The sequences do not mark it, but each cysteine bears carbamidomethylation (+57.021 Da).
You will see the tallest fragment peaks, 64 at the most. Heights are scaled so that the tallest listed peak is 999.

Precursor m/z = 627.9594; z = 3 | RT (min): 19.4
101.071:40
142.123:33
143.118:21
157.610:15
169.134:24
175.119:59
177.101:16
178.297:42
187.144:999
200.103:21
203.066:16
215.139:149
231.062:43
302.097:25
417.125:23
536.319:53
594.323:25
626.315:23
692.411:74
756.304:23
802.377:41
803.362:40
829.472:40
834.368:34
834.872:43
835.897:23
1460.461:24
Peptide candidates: {"TIDDADSSTM[+15.9949]HGVTFLR": "90%"}
Modified residues: oxidation on M10
Elemental formula: C78H124N22O30S
Monoisotopic mass: 1880.8574 Da
Backbone bonds with an ion: 6 of 16
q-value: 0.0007
Measured neutral mass: 1880.856 Da
Order not shown by the fragments: T1-I2, D3-D6, S7-M10, G12-V13, T14-L16
Ions assigned:
175.12: y1
536.32: y4
692.41: y6
829.47: y7
626.32: y11^2+
834.37: y15^2+
215.14: b2
802.38: y15-CH4SO^2+
187.14: a2
203.07: int(DS)
231.06: int(DD)
302.10: int(DDA)
417.13: int(DDAD)
834.87: y15^2+ 13C

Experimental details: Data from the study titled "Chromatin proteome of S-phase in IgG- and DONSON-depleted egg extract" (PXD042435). Sample source (organism): Xenopus laevis. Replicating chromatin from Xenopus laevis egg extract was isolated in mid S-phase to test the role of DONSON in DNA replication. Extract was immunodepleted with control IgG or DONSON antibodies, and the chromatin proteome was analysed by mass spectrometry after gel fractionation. The proteins had been digested by trypsin. Spectrometer: Orbitrap Fusion Lumos.